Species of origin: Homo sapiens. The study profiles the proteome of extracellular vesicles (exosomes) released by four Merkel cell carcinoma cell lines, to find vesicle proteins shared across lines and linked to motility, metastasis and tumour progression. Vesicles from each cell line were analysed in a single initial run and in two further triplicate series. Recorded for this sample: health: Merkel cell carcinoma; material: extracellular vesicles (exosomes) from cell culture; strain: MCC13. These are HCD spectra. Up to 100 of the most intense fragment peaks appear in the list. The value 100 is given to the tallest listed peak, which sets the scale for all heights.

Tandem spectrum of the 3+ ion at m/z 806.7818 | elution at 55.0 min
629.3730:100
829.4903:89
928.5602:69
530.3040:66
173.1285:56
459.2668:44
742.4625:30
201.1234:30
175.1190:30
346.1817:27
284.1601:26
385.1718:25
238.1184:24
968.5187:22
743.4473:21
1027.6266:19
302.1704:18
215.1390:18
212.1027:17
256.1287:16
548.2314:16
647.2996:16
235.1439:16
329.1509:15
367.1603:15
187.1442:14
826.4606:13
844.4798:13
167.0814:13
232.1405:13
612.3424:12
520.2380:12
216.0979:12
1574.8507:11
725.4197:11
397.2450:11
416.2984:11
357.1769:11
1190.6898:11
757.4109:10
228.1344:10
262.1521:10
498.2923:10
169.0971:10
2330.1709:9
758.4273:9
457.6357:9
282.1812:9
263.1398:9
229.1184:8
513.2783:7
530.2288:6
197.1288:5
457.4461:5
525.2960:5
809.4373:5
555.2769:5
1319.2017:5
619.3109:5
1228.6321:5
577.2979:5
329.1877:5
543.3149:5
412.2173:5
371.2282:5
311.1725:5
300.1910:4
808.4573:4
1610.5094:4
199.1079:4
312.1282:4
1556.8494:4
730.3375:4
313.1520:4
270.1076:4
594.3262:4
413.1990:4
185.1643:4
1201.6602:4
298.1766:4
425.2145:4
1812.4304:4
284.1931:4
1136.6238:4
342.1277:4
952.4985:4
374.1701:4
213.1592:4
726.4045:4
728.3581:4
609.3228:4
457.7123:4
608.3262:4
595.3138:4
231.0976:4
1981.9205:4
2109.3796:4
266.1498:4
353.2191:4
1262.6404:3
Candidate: SITLTNLTPGTEYVVSIVALNGR (confidence 99%)
Modified residues: none; Error: +2.9 ppm; Intensity explained: 72%; Bond coverage: 14 of 22; Taxon: Homo sapiens; Measured neutral mass: 2417.324 Da; Residues the ladder does not order: S1-I2, L4-T8, P9-E12
Peak labels: a2 = 173.1285, y1 = 175.1190, int(IV-CO) = 185.1643, int(IT-CO) = 187.1442, int(IT-H2O) = 197.1288, int(TP) = 199.1079, b2 = 201.1234, int(IV) = 213.1592, int(IT) = 215.1390, int(TN) = 216.0979, int(NL) = 228.1344, int(TE) = 231.0976, y2 = 232.1405, int(YV-CO) = 235.1439, int(TPG-H2O) = 238.1184, int(TPG) = 256.1287, int(YV) = 263.1398, int(VSI-H2O) = 282.1812, b3-H2O = 284.1601, int(VSI) = 300.1910, b3 = 302.1704, y3 = 346.1817, int(TPGT) = 357.1769, int(SIVA) = 371.2282, int(PGTE) = 385.1718, b4-H2O = 397.2450, y4 = 459.2668, b5-H2O = 498.2923, y5-NH3 = 513.2783, y5 = 530.3040, int(PGTEY) = 548.2314, y6 = 629.3730, int(PGTEYV) = 647.2996, b7-H2O = 725.4197, b7-NH3 = 726.4045, y7 = 742.4625, b8-H2O = 826.4606, y8 = 829.4903, b8 = 844.4798, y9 = 928.5602, y10 = 1027.6266, y11 = 1190.6898, b12 = 1228.6321, y15-H2O = 1556.8494, y15 = 1574.8507